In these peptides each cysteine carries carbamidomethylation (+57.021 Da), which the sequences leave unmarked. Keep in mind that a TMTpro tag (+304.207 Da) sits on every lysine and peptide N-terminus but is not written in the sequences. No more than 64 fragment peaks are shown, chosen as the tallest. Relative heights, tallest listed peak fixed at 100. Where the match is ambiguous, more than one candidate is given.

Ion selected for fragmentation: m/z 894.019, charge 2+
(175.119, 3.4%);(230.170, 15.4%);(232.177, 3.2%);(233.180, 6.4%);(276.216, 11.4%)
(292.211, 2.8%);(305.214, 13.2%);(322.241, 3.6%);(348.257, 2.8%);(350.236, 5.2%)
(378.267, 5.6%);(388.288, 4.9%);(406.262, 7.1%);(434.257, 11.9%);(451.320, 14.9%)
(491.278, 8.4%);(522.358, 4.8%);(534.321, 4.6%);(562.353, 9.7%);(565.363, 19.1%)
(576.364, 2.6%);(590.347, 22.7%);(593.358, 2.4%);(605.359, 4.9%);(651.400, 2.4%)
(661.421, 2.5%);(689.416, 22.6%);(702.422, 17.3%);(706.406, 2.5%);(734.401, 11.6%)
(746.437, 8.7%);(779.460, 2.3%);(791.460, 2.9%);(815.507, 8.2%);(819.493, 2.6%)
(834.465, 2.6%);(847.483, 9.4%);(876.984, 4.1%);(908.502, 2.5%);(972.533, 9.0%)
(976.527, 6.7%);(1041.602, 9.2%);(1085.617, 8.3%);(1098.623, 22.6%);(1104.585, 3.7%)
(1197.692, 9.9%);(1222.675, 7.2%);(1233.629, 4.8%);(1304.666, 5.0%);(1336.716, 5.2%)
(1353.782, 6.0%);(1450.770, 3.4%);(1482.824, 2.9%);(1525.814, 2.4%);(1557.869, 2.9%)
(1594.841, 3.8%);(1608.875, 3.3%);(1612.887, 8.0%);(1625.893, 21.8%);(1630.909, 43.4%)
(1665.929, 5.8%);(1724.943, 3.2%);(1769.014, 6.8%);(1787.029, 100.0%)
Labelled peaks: 305.214 tag ion | 406.262 a1+ | 434.257 b1+ | 451.320 y1+ | 491.278 b2+ | 562.353 a3+ | 565.363 y2+ | 590.347 b3+ | 661.421 a4+ | 689.416 b4+ | 702.422 y3+ | 746.437 b5+ | 815.507 y4+ | 972.533 b7+ | 1041.602 y6+ | 1085.617 b8+ | 1098.623 y7+ | 1197.692 y8+ | 1222.675 b9+ | 1336.716 b10+ | 1353.782 y10+ | 1787.029 precursor+
ID: EGVVGPELHNK (secure, 99%)
Mods: only the fixed ones
Formula: C67[13C]14H133N17[15N]4O23
Intensity explained: 57%
Backbone bonds with an ion: 9 of 10
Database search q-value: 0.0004
Protein match: Plectin isoform X1 (LOC103048428, A0A9F3QTW4)
Position in protein: 2766-2776
Organism: Python bivittatus
Precursor neutral mass: 1786.023 Da
Order not fixed by the main ion series: P6-E7

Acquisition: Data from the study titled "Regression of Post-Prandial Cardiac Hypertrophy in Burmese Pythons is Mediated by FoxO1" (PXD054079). The sample was prepared from Python bivittatus. The sample: material: heart ventricle tissue; mixed: pooled feeding timepoints (TMT multiplex). The protease used was trypsin. Acquisition instrument: Q Exactive HF-X. Fragment peaks have been charge-reduced to 1+ wherever their charge could be determined.